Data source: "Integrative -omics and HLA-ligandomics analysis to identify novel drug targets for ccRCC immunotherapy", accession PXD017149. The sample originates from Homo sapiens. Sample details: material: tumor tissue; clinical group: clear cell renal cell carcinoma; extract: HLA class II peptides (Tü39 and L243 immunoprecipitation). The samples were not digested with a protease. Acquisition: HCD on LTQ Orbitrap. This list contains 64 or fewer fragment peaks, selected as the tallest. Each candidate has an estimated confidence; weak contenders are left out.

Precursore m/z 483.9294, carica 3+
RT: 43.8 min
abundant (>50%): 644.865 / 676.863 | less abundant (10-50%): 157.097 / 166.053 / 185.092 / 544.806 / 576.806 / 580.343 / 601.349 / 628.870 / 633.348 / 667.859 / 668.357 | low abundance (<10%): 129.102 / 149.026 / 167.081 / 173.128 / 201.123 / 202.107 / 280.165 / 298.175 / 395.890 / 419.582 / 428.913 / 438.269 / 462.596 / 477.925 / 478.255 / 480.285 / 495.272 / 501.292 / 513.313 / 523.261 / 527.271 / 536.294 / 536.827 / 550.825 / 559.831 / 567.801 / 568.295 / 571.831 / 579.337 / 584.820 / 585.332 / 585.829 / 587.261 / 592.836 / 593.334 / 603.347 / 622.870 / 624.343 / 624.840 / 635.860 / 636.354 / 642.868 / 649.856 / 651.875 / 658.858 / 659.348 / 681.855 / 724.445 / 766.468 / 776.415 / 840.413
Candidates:
* PSIVGRPRHQGVM(+15.99) - 0.99
Formula: C61H104N22O17S
Theoretical neutral mass: 1448.7671 Da
Share of listed intensity explained: 77%
Annotated peaks: 157.097 [a2], 166.053 [y1], 167.081 [b2-H2O], 185.092 [b2], 201.123 [y2-CH4SO], 280.165 [b3-H2O], 298.175 [b3], 462.596 [precursor-CH4SO+++], 477.925 [precursor-H2O+++], 478.255 [precursor-NH3+++], 495.272 [y9-CH4SO++], 523.261 [y5-CH4SO], 527.271 [y9++], 544.806 [y10-CH4SO++], 568.295 [y10-NH3++], 576.806 [y10++], 584.820 [b11-NH3++], 587.261 [y5], 593.334 [b11++], 601.349 [y11-CH4SO++], 624.840 [y11-NH3++], 633.348 [y11++], 642.868 [b12++], 644.865 [y12-CH4SO++], 667.859 [y12-H2O++], 668.357 [y12-NH3++], 676.863 [y12++], 776.415 [y7-CH4SO], 840.413 [y7]